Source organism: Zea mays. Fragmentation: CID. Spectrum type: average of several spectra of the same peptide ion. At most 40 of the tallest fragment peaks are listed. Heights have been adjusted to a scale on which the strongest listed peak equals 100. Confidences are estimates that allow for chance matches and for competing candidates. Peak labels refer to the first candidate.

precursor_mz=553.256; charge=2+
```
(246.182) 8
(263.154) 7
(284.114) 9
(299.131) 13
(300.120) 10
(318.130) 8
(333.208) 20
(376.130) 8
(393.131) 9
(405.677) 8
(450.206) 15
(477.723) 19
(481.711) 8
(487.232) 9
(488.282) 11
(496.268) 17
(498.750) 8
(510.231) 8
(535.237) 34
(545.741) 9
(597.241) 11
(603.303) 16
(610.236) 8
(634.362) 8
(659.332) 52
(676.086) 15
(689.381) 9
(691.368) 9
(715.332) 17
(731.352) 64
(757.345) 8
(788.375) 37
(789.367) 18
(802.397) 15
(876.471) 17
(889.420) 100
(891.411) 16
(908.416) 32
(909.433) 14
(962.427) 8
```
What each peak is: 246.182 y2, 300.120 b3-H2O, 318.130 b3, 333.208 y3, 487.232 y8-NH3²⁺, 496.268 y4, 610.236 b5, 659.332 y5, 788.375 y6, 789.367 y6 13C, 889.420 y7
Putative peptide: DTTEYYSVK
Assignment confidence: confident
Formula: C49H72N10O19 | Order not fixed by the main ion series: D1-T2, V8-K9